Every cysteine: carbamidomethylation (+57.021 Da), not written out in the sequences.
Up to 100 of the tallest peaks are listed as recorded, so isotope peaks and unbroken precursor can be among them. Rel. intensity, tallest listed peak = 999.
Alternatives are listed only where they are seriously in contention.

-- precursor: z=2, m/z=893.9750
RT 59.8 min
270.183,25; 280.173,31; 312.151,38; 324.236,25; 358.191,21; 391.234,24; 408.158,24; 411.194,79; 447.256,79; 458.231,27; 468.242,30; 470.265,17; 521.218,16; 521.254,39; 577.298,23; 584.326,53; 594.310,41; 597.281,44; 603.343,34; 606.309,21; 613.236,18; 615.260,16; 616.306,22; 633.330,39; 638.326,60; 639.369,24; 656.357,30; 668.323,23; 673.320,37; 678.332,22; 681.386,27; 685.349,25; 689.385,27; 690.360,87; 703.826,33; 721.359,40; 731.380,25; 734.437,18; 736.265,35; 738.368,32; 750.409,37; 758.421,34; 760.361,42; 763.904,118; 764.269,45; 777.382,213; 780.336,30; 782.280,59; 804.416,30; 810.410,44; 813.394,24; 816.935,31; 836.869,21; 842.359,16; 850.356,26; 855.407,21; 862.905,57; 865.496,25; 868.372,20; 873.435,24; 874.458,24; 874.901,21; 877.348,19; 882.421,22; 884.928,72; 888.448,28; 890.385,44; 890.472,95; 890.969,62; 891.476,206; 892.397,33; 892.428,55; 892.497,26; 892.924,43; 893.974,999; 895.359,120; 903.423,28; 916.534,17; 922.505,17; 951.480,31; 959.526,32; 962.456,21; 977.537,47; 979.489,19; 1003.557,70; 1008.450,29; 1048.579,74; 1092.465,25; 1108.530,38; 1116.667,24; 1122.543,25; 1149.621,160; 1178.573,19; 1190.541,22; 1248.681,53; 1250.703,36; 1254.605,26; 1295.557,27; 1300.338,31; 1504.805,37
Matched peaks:
| m/z | ion |
|---|---|
| 411.194 | b6 |
| 603.343 | y5 |
| 638.326 | b8 |
| 721.359 | b9-18 |
| 750.409 | y6 |
| 810.410 | b10 |
| 816.935 | y17^2 |
| 893.974 | parent^2 |
| 959.526 | y9-18 |
| 977.537 | y9 |
| 1048.579 | y10 |
| 1149.621 | y11 |
| 1248.681 | y12 |
| 1254.605 | b15-17 |
| 1504.805 | y15 |
Hits: {"GPGAGAQVTAGGIFSDILR": 0.99}
PTMs: none; Chemical formula: C78H127N23O25; Theoretical neutral mass: 1785.9373 Da; Explained intensity: 35%; Measured neutral mass: 1785.935 Da; Order not fixed by the main ion series: G1-P2, G3-A4, G5-A6, G11-I13, S15-R19

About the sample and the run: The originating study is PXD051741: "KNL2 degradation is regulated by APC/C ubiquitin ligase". Sampled organism(s): Arabidopsis thaliana. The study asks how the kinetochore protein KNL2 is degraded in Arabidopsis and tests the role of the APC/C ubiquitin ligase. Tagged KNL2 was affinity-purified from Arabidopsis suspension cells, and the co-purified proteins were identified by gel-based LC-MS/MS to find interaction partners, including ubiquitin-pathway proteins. Sample details: extract: IgG bead affinity purification, in-gel tryptic digest. Digestion: trypsin. Instrument | maXis.